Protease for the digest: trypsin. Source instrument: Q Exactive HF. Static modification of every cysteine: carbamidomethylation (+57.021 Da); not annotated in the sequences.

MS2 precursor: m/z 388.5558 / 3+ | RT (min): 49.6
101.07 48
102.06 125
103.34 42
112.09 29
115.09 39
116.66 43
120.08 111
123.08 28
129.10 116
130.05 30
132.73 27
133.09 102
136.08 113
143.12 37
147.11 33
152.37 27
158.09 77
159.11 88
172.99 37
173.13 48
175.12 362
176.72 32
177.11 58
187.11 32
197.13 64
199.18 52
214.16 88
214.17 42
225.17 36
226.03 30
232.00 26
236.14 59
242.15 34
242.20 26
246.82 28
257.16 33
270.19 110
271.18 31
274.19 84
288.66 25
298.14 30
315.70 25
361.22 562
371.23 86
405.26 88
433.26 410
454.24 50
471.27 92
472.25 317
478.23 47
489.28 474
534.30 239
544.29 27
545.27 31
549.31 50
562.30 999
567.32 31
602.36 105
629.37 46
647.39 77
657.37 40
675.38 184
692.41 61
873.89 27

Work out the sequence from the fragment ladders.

Given a precursor m/z of 388.5558 and a charge of 3+, the neutral mass equals 1162.646 Da.

y series (read from the C-terminus; start 19.018, water plus a proton):
y1 175.12: +156.10 = R
y2 274.19: +99.07 = V
y3 361.22: +87.03 = S
y4 489.28: +128.06 = Q
y5 602.36: +113.08 = L/I
Gap from the last y ion to MH+: 561.29 = an open gap

Start at 1.007 (a proton) and follow the b series from the N-terminus:
b2 270.19: +269.18 = a gap consistent with L/I + R
b3 433.26: +163.07 = Y
b4 562.30: +129.04 = E
b5 675.38: +113.08 = L/I

From these steps alone: <gap 269.18>YELQSVR. Leu and Ile weigh the same, so both are written L.

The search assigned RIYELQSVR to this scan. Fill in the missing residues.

- RI: calculated 269.185, observed 269.18
Its calculated mass is 1162.646 Da, and the precursor gives 1162.646.

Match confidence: 0.99
Marked peaks: 175.12 y1+; 274.19 y2+; 361.22 y3+; 489.28 y4+; 602.36 y5+; 270.19 b2+; 433.26 b3+; 562.30 b4+; 675.38 b5+; 158.09 y1-NH3+; 257.16 y2-NH3+; 471.27 y4-H2O+; 472.25 y4-NH3+; 236.14 y4-H2O++; 544.29 b4-H2O+; 545.27 b4-NH3+; 657.37 b5-H2O+; 242.20 a2+; 405.26 a3+; 534.30 a4+; 647.39 a5+; 159.11 internal SV-CO; 187.11 internal SV; 242.15 internal LQ; 101.07 Q immonium; 102.06 E immonium; 112.09 R-NH3 immonium; 136.08 Y immonium